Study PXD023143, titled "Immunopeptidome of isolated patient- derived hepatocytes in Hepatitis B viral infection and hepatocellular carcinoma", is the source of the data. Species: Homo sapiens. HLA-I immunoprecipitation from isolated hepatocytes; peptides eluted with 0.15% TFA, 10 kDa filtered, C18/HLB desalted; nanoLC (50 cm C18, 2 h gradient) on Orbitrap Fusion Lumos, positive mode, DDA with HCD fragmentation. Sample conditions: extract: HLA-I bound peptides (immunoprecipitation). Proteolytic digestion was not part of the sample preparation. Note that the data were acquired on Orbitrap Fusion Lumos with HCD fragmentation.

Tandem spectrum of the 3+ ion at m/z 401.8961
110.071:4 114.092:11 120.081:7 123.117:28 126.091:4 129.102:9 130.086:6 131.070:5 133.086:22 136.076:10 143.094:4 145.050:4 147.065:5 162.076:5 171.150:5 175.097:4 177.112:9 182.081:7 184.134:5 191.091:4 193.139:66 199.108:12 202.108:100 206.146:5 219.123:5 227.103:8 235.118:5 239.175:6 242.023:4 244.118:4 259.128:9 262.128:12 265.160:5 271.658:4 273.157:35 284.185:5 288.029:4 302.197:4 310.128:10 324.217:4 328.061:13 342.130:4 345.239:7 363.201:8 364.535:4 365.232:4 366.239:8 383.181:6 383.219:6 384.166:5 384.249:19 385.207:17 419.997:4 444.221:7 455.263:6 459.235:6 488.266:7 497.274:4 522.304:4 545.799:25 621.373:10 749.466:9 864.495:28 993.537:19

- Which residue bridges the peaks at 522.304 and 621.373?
  The interval measures 99.069 and matches valine (V), residue mass 99.068.

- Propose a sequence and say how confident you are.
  {"LPEDKVRIAY": "99%"}

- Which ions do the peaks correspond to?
  182.081 is y1, 522.304 is y4, 621.373 is y5, 749.466 is y6, 864.495 is y7, 993.537 is y8, 497.274 is y8++, 545.799 is y9++, 488.266 is y8-H2O++, 136.076 is imm Y

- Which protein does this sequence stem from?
  Fibrocystin-L (PKHD1L1, Q86WI1), residues 423 to 432.

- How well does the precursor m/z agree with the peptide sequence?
  The theoretical m/z is 401.8959, which gives an error of +0.5 ppm.